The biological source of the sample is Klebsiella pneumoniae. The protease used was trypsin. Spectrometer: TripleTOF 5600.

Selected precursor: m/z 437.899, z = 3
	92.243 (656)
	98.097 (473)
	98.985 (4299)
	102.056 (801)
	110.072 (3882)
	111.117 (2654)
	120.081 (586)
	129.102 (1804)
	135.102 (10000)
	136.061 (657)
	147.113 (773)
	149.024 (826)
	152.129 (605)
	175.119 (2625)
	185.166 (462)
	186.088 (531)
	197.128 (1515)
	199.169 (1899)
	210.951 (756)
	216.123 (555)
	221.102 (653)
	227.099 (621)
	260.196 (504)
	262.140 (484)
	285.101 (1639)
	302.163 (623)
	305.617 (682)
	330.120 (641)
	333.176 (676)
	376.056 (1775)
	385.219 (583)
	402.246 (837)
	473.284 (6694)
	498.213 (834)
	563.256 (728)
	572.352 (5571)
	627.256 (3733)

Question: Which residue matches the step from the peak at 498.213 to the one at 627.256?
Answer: The gap is 129.043, which matches glutamate (E), residue mass 129.043.

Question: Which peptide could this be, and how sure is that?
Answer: {"HM[+15.9949]VNELVANLR": "99%"}

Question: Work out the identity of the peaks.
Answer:
102.056	Imm-E
110.072	Imm-H
175.119	y1+
186.088	internal AN
221.102	b2-CH4SO+
285.101	b2+
305.617	b5-NH3++
385.219	y3-NH3+
402.246	y3+
473.284	y4+
498.213	b4+
563.256	b5-CH4SO+
572.352	y5+
627.256	b5+

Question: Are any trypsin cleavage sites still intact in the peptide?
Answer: None were missed.

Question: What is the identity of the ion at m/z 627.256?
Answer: The peak at m/z 627.256 is the ion b5+, which here means the first 5 residues (HMVNE), charge 1+.